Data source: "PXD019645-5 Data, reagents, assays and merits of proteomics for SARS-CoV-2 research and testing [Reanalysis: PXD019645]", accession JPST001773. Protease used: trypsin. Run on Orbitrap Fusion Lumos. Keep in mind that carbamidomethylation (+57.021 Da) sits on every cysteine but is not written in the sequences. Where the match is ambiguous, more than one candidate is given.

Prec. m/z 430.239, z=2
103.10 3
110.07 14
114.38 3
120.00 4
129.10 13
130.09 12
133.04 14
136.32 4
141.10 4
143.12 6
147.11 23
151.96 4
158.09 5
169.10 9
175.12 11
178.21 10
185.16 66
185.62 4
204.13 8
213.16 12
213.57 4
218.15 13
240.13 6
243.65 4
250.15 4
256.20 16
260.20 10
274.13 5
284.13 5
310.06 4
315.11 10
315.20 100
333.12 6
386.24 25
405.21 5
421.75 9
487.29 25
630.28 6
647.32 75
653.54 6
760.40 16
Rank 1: VLCTAPAK
Reliability: 0.99
Elemental formula: C37H66N10O11S; Explained intensity: 75%; Bonds covered: 7 of 7; Measured neutral mass: 858.463 Da; Residues the ladder does not order: none
Peak annotations:
  129.10 y1-H2O
  130.09 y1-NH3
  133.04 immonium C(cam)
  141.10 int AP-CO
  147.11 y1
  169.10 int AP
  185.16 a2
  213.16 b2
  218.15 y2
  240.13 int APA
  315.11 int CTA-H2O
  315.20 y3
  333.12 int CTA
  386.24 y4
  487.29 y5
  630.28 y6-NH3
  647.32 y6
  760.40 y7